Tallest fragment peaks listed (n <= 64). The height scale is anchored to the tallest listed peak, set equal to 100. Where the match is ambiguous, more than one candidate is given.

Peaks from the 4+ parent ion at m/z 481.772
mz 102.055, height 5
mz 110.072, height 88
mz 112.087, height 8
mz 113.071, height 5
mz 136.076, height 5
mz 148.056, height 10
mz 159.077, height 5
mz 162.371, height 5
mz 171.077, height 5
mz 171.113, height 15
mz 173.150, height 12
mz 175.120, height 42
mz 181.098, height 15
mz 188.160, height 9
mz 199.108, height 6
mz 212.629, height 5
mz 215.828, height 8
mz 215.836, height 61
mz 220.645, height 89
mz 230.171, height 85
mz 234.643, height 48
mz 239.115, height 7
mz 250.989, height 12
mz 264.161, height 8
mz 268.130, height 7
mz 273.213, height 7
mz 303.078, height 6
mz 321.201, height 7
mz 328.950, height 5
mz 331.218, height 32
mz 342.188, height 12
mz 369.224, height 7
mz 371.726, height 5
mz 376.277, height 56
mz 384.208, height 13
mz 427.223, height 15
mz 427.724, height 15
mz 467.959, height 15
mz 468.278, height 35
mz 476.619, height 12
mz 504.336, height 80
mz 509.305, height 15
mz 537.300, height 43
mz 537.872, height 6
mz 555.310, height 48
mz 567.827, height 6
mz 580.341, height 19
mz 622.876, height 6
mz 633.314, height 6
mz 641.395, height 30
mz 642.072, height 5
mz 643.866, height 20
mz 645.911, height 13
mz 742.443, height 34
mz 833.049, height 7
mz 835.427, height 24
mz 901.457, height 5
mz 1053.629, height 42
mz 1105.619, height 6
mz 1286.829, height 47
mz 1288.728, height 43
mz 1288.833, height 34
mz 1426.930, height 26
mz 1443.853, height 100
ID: [+229.1629]-THSAGTSPTITHQK[+229.1629]
Reliability: confident
Other candidates: -
Monoisotopic mass: 1923.0580 Da; Bonds covered: 9 of 13; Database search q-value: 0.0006; Observed mass: 1923.059 Da; Order not fixed by the main ion series: A4-G5, T6-S7, P8-I10
Ion assignments: 376.28 y1 +K[+229.1629]; 504.34 y2 +Q; 641.40 y3 +H; 321.20 y3++; 742.44 y4 +T; 371.73 y4++; 1053.63 y7 +PTI; 331.22 b1 +[+229.1629]-T; 468.28 b2 +H; 234.64 b2++; 555.31 b3 +S; 342.19 b5++ +AG; 537.30 b3-H2O; 427.22 b7-H2O++; 110.07 imm. H; 230.17 intact tag; 427.72 b7-H2O++ iso1

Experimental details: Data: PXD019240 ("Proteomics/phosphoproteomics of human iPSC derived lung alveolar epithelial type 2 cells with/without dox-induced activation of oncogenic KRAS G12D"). Sample source (organism): Homo sapiens. Experimental condition: strain: iPSC line with NKX2-1 GFP and SFTPC tdTomato reporters; material: iPSC-derived alveolar epithelial type 2 cells; genotype: doxycycline-inducible KRAS G12D in AAVS1; extract: whole proteome; tmt mix: doxycycline vs vehicle. Protease: trypsin. The peptides were measured on Q Exactive HF-X. Multiply charged fragments may be listed at their singly charged m/z, since the data were charge-deconvoluted.